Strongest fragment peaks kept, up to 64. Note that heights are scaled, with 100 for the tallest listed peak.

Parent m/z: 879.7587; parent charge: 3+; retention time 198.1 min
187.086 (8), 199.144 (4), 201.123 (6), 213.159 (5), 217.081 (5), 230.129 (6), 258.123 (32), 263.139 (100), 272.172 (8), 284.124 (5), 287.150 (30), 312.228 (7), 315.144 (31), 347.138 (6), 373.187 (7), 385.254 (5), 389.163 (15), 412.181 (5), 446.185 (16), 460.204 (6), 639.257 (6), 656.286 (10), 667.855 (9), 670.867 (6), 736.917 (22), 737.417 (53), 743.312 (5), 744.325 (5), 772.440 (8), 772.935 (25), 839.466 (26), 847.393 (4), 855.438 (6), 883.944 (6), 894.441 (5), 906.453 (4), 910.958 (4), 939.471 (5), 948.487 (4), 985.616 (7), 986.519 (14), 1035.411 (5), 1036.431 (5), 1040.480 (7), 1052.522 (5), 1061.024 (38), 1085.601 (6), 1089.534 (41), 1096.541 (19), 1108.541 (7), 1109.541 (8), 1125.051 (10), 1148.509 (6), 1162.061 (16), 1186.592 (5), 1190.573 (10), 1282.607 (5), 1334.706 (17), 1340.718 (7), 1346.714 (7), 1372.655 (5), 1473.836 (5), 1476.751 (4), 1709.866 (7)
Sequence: no peptide assigned

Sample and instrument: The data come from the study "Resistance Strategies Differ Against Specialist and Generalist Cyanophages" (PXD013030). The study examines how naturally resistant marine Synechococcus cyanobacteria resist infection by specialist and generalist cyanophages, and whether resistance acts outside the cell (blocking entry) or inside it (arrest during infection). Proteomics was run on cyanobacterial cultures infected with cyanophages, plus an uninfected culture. Digest: trypsin. For these measurements the instrument was Q Exactive and fragmentation was done by HCD.